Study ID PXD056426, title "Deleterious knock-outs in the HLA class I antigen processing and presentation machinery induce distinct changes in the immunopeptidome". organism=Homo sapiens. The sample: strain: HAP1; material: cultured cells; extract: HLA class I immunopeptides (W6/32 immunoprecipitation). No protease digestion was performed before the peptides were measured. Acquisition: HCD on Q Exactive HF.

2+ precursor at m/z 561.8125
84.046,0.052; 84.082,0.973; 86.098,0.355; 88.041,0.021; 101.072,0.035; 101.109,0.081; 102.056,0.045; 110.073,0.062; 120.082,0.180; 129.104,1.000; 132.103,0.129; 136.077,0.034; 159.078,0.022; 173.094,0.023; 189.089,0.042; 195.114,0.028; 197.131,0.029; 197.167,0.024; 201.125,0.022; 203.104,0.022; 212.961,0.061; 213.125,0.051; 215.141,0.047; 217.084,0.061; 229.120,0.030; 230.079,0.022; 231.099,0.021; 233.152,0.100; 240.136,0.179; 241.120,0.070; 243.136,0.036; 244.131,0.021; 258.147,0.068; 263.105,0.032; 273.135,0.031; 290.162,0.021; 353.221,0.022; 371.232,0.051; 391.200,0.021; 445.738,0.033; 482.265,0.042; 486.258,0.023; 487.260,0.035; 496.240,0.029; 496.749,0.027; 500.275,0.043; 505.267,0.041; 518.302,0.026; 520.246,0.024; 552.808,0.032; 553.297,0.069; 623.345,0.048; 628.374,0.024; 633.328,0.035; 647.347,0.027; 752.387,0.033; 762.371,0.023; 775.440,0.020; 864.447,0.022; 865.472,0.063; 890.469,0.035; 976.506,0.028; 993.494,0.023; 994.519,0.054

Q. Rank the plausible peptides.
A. KELEKFDTL
Assignment confidence: near certain

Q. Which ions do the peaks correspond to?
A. 132.103 = y1; 233.152 = y2; 623.345 = y5; 752.387 = y6; 865.472 = y7; 994.519 = y8; 258.147 = b2; 371.232 = b3; 500.275 = b4; 628.374 = b5; 775.440 = b6; 890.469 = b7; 445.738 = b7++; 215.141 = y2-H2O; 976.506 = y8-H2O; 240.136 = b2-H2O; 241.120 = b2-NH3; 353.221 = b3-H2O; 482.265 = b4-H2O; 487.260 = b8-H2O++; 101.109 = a1; 552.808 = parent-H2O++; 553.297 = parent-NH3++; 391.200 = int KFD; 518.302 = int LEKF; 520.246 = int EKFD; 84.046 = Imm-E-H2O; 84.082 = Imm-K-NH3; 86.098 = Imm-L/I; 88.041 = Imm-D; 102.056 = Imm-E; 120.082 = Imm-F

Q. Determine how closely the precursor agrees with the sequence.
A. Expected m/z 561.8057; deviation +12.1 ppm.